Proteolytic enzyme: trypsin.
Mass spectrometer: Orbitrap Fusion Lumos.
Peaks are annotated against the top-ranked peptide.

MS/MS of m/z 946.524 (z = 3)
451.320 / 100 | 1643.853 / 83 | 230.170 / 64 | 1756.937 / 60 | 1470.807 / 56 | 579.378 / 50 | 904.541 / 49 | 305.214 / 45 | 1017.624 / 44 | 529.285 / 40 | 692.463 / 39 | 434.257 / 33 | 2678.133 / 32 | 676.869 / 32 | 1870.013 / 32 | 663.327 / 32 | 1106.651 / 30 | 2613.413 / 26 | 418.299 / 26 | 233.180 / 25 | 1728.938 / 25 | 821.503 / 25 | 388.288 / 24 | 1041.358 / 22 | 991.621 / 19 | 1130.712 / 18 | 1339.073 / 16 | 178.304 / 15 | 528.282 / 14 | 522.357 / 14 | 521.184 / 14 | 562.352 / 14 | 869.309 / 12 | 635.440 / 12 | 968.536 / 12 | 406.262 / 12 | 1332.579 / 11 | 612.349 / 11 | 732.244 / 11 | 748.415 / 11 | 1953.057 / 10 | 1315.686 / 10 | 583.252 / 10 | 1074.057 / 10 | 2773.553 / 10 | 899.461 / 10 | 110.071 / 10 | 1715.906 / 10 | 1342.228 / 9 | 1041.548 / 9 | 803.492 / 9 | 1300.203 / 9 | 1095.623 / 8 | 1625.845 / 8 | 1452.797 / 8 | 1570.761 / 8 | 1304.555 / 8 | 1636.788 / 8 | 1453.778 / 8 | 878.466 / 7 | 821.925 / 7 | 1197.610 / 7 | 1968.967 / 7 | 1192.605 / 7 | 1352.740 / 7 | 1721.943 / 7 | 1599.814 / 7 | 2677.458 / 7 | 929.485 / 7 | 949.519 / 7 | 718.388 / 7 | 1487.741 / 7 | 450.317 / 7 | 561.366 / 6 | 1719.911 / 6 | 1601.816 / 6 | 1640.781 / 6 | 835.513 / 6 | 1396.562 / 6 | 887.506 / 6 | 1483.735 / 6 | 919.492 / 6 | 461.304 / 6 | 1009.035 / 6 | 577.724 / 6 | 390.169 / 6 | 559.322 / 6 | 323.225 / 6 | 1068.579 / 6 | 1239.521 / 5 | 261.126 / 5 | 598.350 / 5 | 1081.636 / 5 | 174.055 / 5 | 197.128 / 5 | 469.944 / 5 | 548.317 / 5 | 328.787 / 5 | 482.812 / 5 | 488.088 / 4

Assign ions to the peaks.
451.32 y1, 579.38 y2, 692.46 y3, 821.50 y4, 968.54 y5, 434.26 b1, 663.33 b3, 1095.62 b4, 548.32 b4^2, 612.35 b5^2, 1352.74 b6, 676.87 b6^2, 1453.78 b7, 1643.85 b8, 1756.94 b9, 1870.01 b10, 1009.04 b11^2, 561.37 y2-18, 562.35 y2-17, 803.49 y4-18, 904.54 y5-64, 1017.62 y6-64, 1130.71 y7-64, 718.39 b7-18^2, 1625.85 b8-18, 1953.06 b11-64, 406.26 a1, 1728.94 a9, 390.17 internal LM[Oxidation]E, 305.21 tag ion

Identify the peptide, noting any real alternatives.
[TMTpro]-ENDK[TMTpro]QETW[Trp->Kynurenin]LLM[Oxidation]ELQK[TMTpro]
Probability: 0.90
Other possibilities: none in contention

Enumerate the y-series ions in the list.
y1, y2, y3, y4 and y5.